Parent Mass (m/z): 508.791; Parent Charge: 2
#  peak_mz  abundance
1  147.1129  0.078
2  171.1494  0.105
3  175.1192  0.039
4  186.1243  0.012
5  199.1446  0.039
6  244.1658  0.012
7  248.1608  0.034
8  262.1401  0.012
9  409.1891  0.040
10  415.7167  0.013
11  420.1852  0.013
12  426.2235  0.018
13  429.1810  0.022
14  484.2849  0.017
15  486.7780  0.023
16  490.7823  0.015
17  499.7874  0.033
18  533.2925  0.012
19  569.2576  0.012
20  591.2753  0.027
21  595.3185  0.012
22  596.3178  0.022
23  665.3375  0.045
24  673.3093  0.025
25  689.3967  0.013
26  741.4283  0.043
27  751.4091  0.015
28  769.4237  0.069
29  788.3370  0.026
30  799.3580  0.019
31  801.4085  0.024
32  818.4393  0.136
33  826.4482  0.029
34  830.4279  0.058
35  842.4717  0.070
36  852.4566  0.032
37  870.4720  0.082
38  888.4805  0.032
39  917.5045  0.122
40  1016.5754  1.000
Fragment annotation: y(1) +K 147.1129 | y(2) +T 248.1608 | y(5) +PST 533.2925 | y(6) +R 689.3967 | y(7) +E 818.4393 | y(8) +V 917.5045 | b(2) +VV 199.1446 | b(4) +ER 484.2849 | b(7) +PST 769.4237 | b(8) +T 870.4720 | y(7)-NH3 801.4085 | b(7)-H2O 751.4091 | b(8)-H2O 852.4566 | a(2) 171.1494 | a(7) 741.4283 | a(8) 842.4717 | precursor-H2O^2 499.7874 | precursor 1016.5754
Best hit: VVERPSTTK
Posterior probability: 0.99
Intensity explained: 79%
Bonds covered: 6 of 8
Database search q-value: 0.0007
From protein: Bcl-2-associated transcription factor 1 (BCLAF1, Q9NYF8)
Species: Homo sapiens
Precursor neutral mass: 1015.567 Da
Peptide ends: one end was not made by the enzyme
Residues whose order the peaks leave open: P5-T7

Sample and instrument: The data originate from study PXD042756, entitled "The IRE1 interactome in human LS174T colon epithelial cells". The specimen is from Homo sapiens. Sample details: strain: LS174T; material: colon epithelial cell line. The peptides come from proteins digested with trypsin. Measurements were performed with Q Exactive as the instrument. The peak lists were processed by MaxQuant, which moves fragments of known charge to their 1+ m/z.